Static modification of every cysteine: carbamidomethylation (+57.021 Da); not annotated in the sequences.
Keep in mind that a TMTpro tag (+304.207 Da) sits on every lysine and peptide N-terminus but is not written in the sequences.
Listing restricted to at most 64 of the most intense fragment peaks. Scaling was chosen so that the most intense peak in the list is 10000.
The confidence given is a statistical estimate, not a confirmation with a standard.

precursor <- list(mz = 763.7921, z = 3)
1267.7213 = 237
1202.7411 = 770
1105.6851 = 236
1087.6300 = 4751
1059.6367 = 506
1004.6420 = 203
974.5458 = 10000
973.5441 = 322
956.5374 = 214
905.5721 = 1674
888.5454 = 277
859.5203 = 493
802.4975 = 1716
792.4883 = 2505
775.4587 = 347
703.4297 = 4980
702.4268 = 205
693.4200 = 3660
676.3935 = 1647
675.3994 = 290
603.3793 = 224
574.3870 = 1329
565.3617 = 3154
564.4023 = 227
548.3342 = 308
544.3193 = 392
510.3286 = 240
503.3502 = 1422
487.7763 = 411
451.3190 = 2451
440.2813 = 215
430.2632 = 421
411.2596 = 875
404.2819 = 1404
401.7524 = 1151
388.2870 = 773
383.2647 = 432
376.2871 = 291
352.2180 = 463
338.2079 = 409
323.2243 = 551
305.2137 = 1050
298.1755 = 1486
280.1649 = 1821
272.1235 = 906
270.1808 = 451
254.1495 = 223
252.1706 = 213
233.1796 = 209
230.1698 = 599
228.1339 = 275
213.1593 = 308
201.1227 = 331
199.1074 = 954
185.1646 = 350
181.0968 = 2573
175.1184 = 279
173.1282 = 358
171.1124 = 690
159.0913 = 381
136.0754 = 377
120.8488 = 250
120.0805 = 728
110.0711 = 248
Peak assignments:
* 171.1124 = internal VA
* 173.1282 = internal TV-CO
* 181.0968 = internal PT-H2O
* 185.1646 = internal VL-CO
* 199.1074 = internal PT
* 201.1227 = internal TV
* 213.1593 = internal VL
* 228.1339 = internal VQ
* 272.1235 = internal VGD
* 280.1649 = internal PTV-H2O
* 298.1755 = internal PTV
* 305.2137 = tag ion
* 376.2871 = a1
* 404.2819 = b1
* 411.2596 = internal IPTV
* 451.3190 = y1
* 503.3502 = b2
* 510.3286 = internal PTVLV
* 548.3342 = y2-NH3
* 565.3617 = y2
* 574.3870 = b3
* 676.3935 = y3-NH3
* 693.4200 = y3
* 703.4297 = b4
* 775.4587 = y4-NH3
* 792.4883 = y4
* 802.4975 = b5
* 859.5203 = b6
* 888.5454 = y5-NH3
* 905.5721 = y5
* 956.5374 = b7-H2O
* 974.5458 = b7
* 1004.6420 = y6
* 1059.6367 = a8
* 1087.6300 = b8
* 1105.6851 = y7
* 1202.7411 = y8
* 1267.7213 = b10-H2O
Proposed peptides:
- VVAEVGDIPTVLVQNK, 99%
Modifications: only the fixed ones
Monoisotopic mass: 2288.3601 Da
Share of listed intensity explained: 84%
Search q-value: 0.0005
Protein: Ras-related protein Rab-23 (RAB23, Q9ULC3)
Species: Homo sapiens
Observed mass: 2288.354 Da
Residues whose order the peaks leave open: none

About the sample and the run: Source species: Homo sapiens. Protease used: trypsin. Mass spectrometer: Orbitrap Exploris 480. Fragmentation method: HCD.